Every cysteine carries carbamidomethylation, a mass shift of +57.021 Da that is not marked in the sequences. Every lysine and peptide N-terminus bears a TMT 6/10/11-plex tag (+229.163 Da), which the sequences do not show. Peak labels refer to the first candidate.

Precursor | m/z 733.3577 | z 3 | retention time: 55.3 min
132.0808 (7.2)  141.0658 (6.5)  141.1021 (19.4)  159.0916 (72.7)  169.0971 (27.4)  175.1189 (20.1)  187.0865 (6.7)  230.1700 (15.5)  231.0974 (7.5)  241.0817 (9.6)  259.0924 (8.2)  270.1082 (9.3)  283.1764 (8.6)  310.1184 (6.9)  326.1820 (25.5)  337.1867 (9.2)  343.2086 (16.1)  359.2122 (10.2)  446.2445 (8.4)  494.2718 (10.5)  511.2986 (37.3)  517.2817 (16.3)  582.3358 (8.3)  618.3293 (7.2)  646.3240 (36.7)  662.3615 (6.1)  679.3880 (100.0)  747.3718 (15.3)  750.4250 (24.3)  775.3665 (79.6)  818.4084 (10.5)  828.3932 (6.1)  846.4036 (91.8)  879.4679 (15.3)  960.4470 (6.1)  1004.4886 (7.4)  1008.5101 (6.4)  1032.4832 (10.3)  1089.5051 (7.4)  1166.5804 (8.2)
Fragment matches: y1 +R = 175.12 | y3 +PA = 343.21 | y5 +PA = 511.30 | y6 +A = 582.34 | y7 +P = 679.39 | y8 +A = 750.43 | y9 +E = 879.47 | y10 +E = 1008.51 | y12 +GT = 1166.58 | b1 +E = 359.21 | b2 +S = 446.24 | b3 +A = 517.28 | b4 +E = 646.32 | b5 +E = 775.37 | b6 +A = 846.40 | b7 +W = 1032.48 | b8 +G = 1089.51 | y3-NH3 = 326.18 | y5-NH3 = 494.27 | y7-NH3 = 662.36 | b6-H2O = 828.39 | a4 = 618.33 | a5 = 747.37 | a6 = 818.41 | a7 = 1004.49 | int(AP-CO) = 141.10 | int(AP) = 169.10 | int(TE) = 231.10 | int(EE-H2O) = 241.08 | int(EE) = 259.09 | int(APAP) = 337.19 | imm W = 159.09 | intact tag = 230.17
Likeliest peptide: ESAEEAWGTEEAPAPAPAR
How sure: 99%
Alternatives: nothing close
Theoretical neutral mass: 2197.0490 Da; Precursor mass error: +1.0 ppm; Share of listed intensity explained: 94%; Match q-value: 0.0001; Protein match: Biogenesis of lysosome-related organelles complex 1 subunit 3 (BLOC1S3, Q6QNY0); Protein's organism: Homo sapiens

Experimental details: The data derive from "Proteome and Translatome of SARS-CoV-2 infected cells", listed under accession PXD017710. Source species: Homo sapiens. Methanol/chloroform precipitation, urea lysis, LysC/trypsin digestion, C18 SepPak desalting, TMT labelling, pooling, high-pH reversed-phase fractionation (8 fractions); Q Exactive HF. Recorded for this sample: run type: fraction series; material: cells; fraction: 1. Enzyme used for proteolysis: trypsin. MS2 spectra: HCD, acquired on Q Exactive HF.